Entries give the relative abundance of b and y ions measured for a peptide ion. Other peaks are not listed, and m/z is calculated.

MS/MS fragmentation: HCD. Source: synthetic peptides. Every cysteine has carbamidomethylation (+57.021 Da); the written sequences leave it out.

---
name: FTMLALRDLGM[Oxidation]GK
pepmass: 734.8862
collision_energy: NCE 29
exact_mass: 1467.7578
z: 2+
peakList:
- [147.113, 34, "y1"]
- [204.134, 53, "y2"]
- [249.123, 55, "b2"]
- [380.164, 33, "b3"]
- [408.191, 38, "y4"]
- [493.248, 9, "b4"]
- [521.275, 43, "y5"]
- [545.308, 32, "y10^2"]
- [610.828, 63, "y11^2"]
- [661.352, 60, "y12^2"]
- [792.403, 29, "y7"]
- [833.470, 10, "b7"]
- [905.487, 46, "y8"]
- [948.497, 100, "b8"]
- [976.524, 92, "y9"]
- [1061.581, 52, "b9"]
- [1089.609, 47, "y10"]
- [1118.603, 33, "b10"]
- [1220.649, 33, "y11"]
- [1265.638, 35, "b11"]

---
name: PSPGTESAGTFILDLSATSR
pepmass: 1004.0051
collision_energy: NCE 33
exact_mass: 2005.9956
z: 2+
peakList:
- [175.119, 9, "y1"]
- [185.092, 8, "b2"]
- [262.151, 2, "y2"]
- [339.166, 7, "b4"]
- [363.199, 8, "y3"]
- [434.236, 9, "y4"]
- [440.214, 2, "b5"]
- [521.268, 18, "y5"]
- [569.257, 5, "b6"]
- [634.352, 41, "y6"]
- [727.326, 2, "b8"]
- [749.379, 26, "y7"]
- [784.347, 1, "b9"]
- [862.463, 40, "y8"]
- [911.963, 100, "y18^2"]
- [955.479, 8, "y19^2"]
- [975.547, 27, "y9"]
- [1122.615, 34, "y10"]
- [1223.663, 17, "y11"]
- [1280.684, 61, "y12"]
- [1351.722, 27, "y13"]
- [1438.754, 31, "y14"]
- [1567.796, 9, "y15"]
- [1725.865, 1, "y17"]

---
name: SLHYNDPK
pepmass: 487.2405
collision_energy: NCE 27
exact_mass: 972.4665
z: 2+
peakList:
- [147.113, 6, "y1"]
- [201.123, 1, "b2"]
- [244.166, 100, "y2"]
- [338.182, 14, "b3"]
- [387.182, 12, "y6^2"]
- [473.235, 2, "y4"]
- [501.246, 5, "b4"]
- [615.289, 2, "b5"]
- [636.299, 7, "y5"]
- [730.315, 64, "b6"]
- [773.358, 6, "y6"]

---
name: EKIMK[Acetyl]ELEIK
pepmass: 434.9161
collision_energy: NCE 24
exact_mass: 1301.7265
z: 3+
peakList:
- [147.113, 37, "y1"]
- [251.665, 12, "y4^2"]
- [260.197, 53, "y2"]
- [371.229, 36, "b3"]
- [389.239, 27, "y3"]
- [401.239, 40, "y6^2"]
- [457.754, 7, "b7^2"]
- [466.760, 13, "y7^2"]
- [502.324, 90, "y4"]
- [587.349, 13, "y9^2"]
- [631.366, 100, "y5"]
- [801.472, 19, "y6"]
- [914.502, 3, "b7"]

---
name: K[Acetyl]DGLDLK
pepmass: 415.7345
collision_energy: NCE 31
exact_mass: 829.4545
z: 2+
peakList:
- [147.113, 53, "y1"]
- [260.197, 100, "y2"]
- [286.140, 66, "b2"]
- [343.161, 26, "b3"]
- [375.224, 19, "y3"]
- [456.245, 6, "b4"]
- [488.308, 3, "y4"]
- [545.329, 46, "y5"]
- [571.272, 18, "b5"]
- [660.356, 51, "y6"]

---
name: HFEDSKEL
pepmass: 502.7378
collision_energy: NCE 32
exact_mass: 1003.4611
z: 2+
peakList:
- [132.102, 23, "y1"]
- [261.145, 5, "y2"]
- [285.135, 100, "b2"]
- [372.669, 8, "b6^2"]
- [389.239, 9, "y3"]
- [414.177, 19, "b3"]
- [437.190, 78, "b7^2"]
- [476.271, 16, "y4"]
- [529.204, 74, "b4"]
- [591.298, 6, "y5"]
- [616.236, 64, "b5"]
- [720.341, 14, "y6"]
- [744.331, 43, "b6"]
- [867.409, 22, "y7"]
- [873.374, 5, "b7"]

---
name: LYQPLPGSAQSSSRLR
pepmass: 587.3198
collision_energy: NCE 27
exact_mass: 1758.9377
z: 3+
peakList:
- [277.155, 7, "b2"]
- [405.213, 6, "b3"]
- [524.778, 1, "y10^2"]
- [573.305, 19, "y11^2"]
- [629.847, 3, "y12^2"]
- [678.373, 100, "y13^2"]
- [742.402, 17, "y14^2"]
- [823.934, 2, "y15^2"]

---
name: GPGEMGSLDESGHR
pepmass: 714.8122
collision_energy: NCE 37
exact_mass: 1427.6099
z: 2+
peakList:
- [155.081, 34, "b2"]
- [175.119, 27, "y1"]
- [212.103, 29, "b3"]
- [341.146, 21, "b4"]
- [369.199, 6, "y3"]
- [456.231, 25, "y4"]
- [472.186, 3, "b5"]
- [585.274, 47, "y5"]
- [700.301, 25, "y6"]
- [813.385, 19, "y7"]
- [900.417, 27, "y8"]
- [957.438, 100, "y9"]
- [1088.479, 67, "y10"]
- [1217.521, 7, "y11"]
- [1274.543, 30, "y12"]

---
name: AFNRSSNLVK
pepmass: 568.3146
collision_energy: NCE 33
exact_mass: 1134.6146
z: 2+
peakList:
- [147.113, 73, "y1"]
- [219.113, 5, "b2"]
- [246.181, 30, "y2"]
- [333.156, 1, "b3"]
- [359.265, 3, "y3"]
- [389.186, 14, "b7^2"]
- [445.728, 25, "b8^2"]
- [459.262, 3, "y8^2"]
- [489.257, 6, "b4"]
- [495.262, 1, "b9^2"]
- [532.796, 4, "y9^2"]
- [576.289, 3, "b5"]
- [647.372, 3, "y6"]
- [663.321, 4, "b6"]
- [777.364, 61, "b7"]
- [890.448, 100, "b8"]
- [917.516, 5, "y8"]
- [989.516, 62, "b9"]